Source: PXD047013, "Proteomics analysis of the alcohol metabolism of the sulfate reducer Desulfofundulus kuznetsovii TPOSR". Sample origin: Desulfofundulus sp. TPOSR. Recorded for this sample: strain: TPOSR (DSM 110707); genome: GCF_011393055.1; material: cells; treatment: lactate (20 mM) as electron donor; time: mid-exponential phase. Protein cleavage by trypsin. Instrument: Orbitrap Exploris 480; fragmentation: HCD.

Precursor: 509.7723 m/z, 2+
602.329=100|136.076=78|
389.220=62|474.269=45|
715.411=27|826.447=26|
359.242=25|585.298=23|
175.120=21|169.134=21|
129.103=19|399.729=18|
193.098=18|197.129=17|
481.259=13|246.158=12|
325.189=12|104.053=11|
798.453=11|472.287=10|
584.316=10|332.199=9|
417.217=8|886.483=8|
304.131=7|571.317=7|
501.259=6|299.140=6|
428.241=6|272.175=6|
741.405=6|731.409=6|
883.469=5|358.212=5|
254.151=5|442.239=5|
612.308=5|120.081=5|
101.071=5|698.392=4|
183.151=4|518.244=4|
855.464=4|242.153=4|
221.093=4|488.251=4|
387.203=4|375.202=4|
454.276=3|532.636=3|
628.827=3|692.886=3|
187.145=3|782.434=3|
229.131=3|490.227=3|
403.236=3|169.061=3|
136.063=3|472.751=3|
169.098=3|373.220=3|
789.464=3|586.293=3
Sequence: GYT[Dehydrated]LQDLAR
Assignment confidence: high
Modified residues: dehydration on T3 | Molecular formula: C45H71N13O14 | Precursor mass error: +5.6 ppm | Explained intensity: 73% | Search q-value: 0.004 | Measured neutral mass: 1017.530 Da | Residues the ladder does not order: none
Fragment assignments:
101.071,imm. Q
136.076,imm. Y
169.134,internal T[Dehydrated]L-CO
175.120,y1
193.098,a2
197.129,internal T[Dehydrated]L
221.093,b2
229.131,y2-NH3
242.153,internal LQ
246.158,y2
304.131,b3
325.189,internal T[Dehydrated]LQ
358.212,y6²⁺
359.242,y3
389.220,a4
399.729,y7²⁺
417.217,b4
472.751,y8-NH3²⁺
474.269,y4
481.259,y8²⁺
488.251,internal YT[Dehydrated]LQ
501.259,precursor-NH3²⁺
584.316,y5-H2O
585.298,y5-NH3
602.329,y5
698.392,y6-NH3
715.411,y6
798.453,y7